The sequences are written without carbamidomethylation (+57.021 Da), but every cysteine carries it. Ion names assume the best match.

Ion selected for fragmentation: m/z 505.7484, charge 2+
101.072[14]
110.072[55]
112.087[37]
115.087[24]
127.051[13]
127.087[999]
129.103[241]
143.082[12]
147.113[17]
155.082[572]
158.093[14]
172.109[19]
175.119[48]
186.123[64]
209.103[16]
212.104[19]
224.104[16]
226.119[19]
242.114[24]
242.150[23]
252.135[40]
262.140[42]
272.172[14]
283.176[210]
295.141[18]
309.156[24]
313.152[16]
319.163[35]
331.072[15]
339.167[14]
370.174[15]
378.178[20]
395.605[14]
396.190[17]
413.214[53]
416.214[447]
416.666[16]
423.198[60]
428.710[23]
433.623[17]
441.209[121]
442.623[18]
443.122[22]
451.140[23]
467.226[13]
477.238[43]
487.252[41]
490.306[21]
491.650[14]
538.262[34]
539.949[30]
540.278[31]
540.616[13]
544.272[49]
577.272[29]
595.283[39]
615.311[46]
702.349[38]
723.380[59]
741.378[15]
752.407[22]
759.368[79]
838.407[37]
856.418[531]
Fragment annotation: a2 (127.09) | b2 (155.08) | internal GK (186.12) | internal PGS-H2O (224.10) | internal GAP (226.12) | internal PGS (242.11) | b3 (252.14) | y2 (262.14) | internal PGK (283.18) | b4 (309.16) | internal PGSA (313.15) | y3 (319.16) | internal PPGS (339.17) | internal PGSAG (370.17) | b5-H2O (378.18) | b5 (396.19) | y4 (416.21) | y10++ (428.71) | internal PGSAGA (441.21) | b6 (467.23) | y11++ (477.24) | y5 (487.25) | y6 (544.27) | b8-H2O (577.27) | b8 (595.28) | y7 (615.31) | y8 (702.35) | y9 (759.37) | y10-H2O (838.41) | y10 (856.42)
Plausible peptides:
1. GPPGSAGAPGKD - secure, 99%
Mods: none
Calculated mass: 1009.4829 Da
Cleavages seen: 10 of 11
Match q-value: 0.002
From protein: Collagen alpha-1(I) chain (COL1A1, P02452)
Taxon: Homo sapiens

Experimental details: The study covers Homo sapiens and Mus musculus. Sample conditions: strain: SH-SY5Y; material: SH-SY5Y cells differentiated into neurons; genotype: wild type; treatment: anti-sacsin immunoprecipitation; extract: sacsin immunoprecipitation eluate; method: Q Exactive HF. Proteolysis: trypsin. Fragmentation: HCD.